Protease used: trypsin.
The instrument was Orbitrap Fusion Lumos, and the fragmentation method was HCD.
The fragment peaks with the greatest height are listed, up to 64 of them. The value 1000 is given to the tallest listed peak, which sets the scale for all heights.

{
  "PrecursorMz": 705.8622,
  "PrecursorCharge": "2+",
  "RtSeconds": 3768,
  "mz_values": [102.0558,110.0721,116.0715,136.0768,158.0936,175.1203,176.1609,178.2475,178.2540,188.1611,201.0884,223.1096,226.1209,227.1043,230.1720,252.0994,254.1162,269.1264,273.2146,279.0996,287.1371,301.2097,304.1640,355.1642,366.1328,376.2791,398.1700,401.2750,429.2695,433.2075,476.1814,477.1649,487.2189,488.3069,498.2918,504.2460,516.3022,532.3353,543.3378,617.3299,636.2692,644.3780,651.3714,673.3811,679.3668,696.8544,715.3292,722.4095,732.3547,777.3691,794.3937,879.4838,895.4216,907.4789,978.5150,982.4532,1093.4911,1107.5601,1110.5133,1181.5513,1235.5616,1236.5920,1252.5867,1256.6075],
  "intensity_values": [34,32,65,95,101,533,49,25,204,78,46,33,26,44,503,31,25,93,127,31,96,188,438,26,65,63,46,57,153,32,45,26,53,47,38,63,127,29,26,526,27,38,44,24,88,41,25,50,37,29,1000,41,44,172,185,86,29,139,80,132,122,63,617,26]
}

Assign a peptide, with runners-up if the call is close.
(tmt)-AQSYDIAQ(deam)ER [near certain, 99%]

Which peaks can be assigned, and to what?
y1: 175.1203
y2: 304.1640
y3: 433.2075
y4: 504.2460
y5: 617.3299
y6: 732.3547
y7: 895.4216
y8: 982.4532
y9: 1110.5133
b1: 301.2097
b2: 429.2695
b3: 516.3022
b4: 679.3668
b5: 794.3937
b6: 907.4789
b7: 978.5150
b8: 1107.5601
y1-NH3: 158.0936
y2-NH3: 287.1371
y4-NH3: 487.2189
y6-NH3: 715.3292
y9-NH3: 1093.4911
b3-H2O: 498.2918
b5-NH3: 777.3691
a1: 273.2146
a2: 401.2750
a3: 488.3069
a4: 651.3714
a6: 879.4838
precursor-H2O^2: 696.8544
int. AQ(deam): 201.0884
int. YD: 279.0996
int. SYD: 366.1328
Imm-E: 102.0558
Imm-Y: 136.0768
tag ion: 230.1720

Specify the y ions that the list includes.
y1, y2, y3, y4, y5, y6, y7, y8 and y9.

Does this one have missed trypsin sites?
Zero.

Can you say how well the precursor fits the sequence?
Referenced to the computed m/z of 705.8568, the error is +7.7 ppm.